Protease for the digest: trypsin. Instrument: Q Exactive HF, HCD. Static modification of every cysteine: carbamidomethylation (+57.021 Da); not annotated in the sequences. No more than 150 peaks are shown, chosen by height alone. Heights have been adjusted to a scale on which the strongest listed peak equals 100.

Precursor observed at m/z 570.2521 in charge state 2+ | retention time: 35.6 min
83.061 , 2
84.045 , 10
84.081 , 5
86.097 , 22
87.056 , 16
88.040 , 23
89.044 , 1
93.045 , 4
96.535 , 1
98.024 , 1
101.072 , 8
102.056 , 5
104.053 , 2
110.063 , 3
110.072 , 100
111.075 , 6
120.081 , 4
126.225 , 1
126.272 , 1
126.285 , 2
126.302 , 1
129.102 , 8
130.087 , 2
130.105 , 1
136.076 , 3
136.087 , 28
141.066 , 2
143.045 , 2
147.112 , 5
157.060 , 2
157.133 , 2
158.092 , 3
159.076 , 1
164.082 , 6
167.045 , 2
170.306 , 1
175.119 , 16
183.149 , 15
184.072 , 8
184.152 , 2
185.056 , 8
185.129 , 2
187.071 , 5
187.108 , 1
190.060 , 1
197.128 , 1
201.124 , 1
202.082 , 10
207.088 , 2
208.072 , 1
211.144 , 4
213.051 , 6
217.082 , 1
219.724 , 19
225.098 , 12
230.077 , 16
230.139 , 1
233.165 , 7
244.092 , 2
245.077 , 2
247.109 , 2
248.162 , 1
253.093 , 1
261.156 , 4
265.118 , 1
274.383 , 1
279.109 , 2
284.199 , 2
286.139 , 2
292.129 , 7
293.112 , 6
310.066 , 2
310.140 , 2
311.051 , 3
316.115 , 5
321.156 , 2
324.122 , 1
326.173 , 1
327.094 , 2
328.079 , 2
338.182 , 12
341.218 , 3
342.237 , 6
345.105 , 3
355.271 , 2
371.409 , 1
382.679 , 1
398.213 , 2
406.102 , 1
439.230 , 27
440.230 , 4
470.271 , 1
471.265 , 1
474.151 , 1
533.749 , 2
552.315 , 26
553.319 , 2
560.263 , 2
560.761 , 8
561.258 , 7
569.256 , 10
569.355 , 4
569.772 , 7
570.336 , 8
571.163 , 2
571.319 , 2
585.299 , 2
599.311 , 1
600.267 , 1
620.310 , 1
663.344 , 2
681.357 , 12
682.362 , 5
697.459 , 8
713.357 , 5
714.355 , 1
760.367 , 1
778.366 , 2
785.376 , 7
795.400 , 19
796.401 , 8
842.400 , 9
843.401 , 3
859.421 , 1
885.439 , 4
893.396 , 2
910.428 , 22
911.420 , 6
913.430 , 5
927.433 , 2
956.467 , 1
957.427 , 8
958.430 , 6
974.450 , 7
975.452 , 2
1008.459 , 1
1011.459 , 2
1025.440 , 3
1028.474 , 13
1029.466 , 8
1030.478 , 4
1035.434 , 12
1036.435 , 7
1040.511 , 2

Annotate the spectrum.
175.119 is y1; 338.182 is y2; 439.230 is y3; 552.315 is y4; 681.357 is y5; 795.400 is y6; 910.428 is y7; 230.077 is b2; 345.105 is b3; 158.092 is y1-NH3; 321.156 is y2-NH3; 663.344 is y5-H2O; 778.366 is y6-NH3; 893.396 is y7-NH3; 213.051 is b2-NH3; 327.094 is b3-H2O; 328.079 is b3-NH3; 87.056 is a1; 202.082 is a2; 84.045 is imm E-H2O; 86.097 is imm L/I; 88.040 is imm D; 102.056 is imm E; 136.076 is imm Y; 89.044 is imm D 13C; 440.230 is y3 13C; 553.319 is y4 13C; 682.362 is y5 13C; 796.401 is y6 13C

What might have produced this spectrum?
NDDNELTYR (prob. 0.99)

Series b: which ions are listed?
b2 and b3.

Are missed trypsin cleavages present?
Zero missed sites.

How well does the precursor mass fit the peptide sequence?
Using the theoretical m/z of 570.2518, one obtains an error of +0.5 ppm.